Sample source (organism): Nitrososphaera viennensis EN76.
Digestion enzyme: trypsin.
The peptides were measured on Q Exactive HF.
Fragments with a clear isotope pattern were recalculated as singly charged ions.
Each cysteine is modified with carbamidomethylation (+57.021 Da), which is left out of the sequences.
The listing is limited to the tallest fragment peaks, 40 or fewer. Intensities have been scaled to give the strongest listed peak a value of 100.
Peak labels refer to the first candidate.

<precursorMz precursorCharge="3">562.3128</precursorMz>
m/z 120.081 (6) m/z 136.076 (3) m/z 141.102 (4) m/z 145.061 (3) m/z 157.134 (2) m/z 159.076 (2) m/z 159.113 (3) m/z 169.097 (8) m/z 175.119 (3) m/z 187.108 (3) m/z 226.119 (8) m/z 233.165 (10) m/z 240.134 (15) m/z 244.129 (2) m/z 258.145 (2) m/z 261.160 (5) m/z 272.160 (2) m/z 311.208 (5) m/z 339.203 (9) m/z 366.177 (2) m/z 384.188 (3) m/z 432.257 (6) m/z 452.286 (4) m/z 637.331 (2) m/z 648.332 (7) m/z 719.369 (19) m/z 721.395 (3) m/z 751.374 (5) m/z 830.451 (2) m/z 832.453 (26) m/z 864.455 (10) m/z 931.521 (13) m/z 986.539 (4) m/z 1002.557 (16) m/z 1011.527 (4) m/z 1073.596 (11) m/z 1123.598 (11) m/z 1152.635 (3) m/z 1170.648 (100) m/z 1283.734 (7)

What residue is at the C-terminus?
Arginine (R)

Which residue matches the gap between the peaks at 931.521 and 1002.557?
The two peaks differ by 71.036; this matches alanine (A), residue mass 71.037.

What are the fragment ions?
175.119 y1 +R, 432.257 y3 +KE, 648.332 y5 +TD, 719.369 y6 +A, 832.453 y7 +L, 931.521 y8 +V, 1002.557 y9 +A, 1073.596 y10 +A, 1170.648 y11 +P, 1283.734 y12 +I, 145.061 b2 +GS, 244.129 b3 +V, 1152.635 y11-H2O, 226.119 b3-H2O, 384.188 b5-H2O, 141.102 internal-PA-CO, 159.076 internal-SA, 159.113 internal-SV-CO, 169.097 internal-PA, 187.108 internal-SV, 240.134 internal-PAA, 258.145 internal-KE, 272.160 internal-SAI, 339.203 internal-PAAV, 452.286 internal-PAAVL

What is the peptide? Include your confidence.
GSVSAIPAAVLATDKER (confidence 99%)